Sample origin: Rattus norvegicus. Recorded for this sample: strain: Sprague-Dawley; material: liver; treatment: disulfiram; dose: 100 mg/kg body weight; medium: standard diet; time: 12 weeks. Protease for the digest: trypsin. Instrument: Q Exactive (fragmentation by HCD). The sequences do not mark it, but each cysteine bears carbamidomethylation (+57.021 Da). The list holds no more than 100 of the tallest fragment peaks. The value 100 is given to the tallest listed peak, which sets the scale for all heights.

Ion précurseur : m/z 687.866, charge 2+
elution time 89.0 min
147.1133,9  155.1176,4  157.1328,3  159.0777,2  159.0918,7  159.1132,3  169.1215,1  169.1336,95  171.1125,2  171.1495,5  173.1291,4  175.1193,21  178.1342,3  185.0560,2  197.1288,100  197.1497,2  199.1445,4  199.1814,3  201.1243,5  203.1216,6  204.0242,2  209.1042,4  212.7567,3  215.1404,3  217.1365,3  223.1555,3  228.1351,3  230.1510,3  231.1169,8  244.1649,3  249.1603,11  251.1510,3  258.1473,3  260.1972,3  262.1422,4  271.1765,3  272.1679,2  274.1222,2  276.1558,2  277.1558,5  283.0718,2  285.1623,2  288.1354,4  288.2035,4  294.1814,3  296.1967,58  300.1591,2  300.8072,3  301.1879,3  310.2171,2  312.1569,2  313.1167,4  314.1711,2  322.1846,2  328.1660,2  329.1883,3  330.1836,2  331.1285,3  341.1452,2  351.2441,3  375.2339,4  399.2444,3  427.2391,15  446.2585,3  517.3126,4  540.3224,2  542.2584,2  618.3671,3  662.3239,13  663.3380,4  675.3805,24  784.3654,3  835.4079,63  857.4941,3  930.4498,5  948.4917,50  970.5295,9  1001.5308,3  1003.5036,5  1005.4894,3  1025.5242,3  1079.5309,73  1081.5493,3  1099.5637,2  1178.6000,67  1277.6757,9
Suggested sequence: PVVMLCGTQTIR
Chance of being right: 0.99
Modifications: only the fixed ones
Theoretical neutral mass: 1373.7159 Da
Intensity explained: 75%
Backbone bonds with an ion: 10 of 11
Source protein: Cytochrome P450 2B3 (Cyp2b3, P13107)
Protein's organism: Rattus norvegicus
Observed mass: 1373.717 Da
Stretches of unproven order: Q9-T10
Peaks accounted for:
| m/z | ion |
|---|---|
| 175.1193 | y1 |
| 288.2035 | y2 |
| 517.3126 | y4 |
| 618.3671 | y5 |
| 675.3805 | y6 |
| 835.4079 | y7 |
| 948.4917 | y8 |
| 1079.5309 | y9 |
| 1178.6000 | y10 |
| 1277.6757 | y11 |
| 197.1288 | b2 |
| 296.1967 | b3 |
| 427.2391 | b4 |
| 540.3224 | b5 |
| 271.1765 | y2-NH3 |
| 329.1883 | y6-H2O²⁺ |
| 169.1336 | a2 |
| 399.2444 | a4 |
| 159.0777 | GT internal |
| 171.1495 | VV-CO internal |
| 199.1445 | VV internal |
| 203.1216 | VM-CO internal |
| 215.1404 | TI internal |
| 231.1169 | VM internal |
| 274.1222 | LC internal |
| 330.1836 | VVM internal |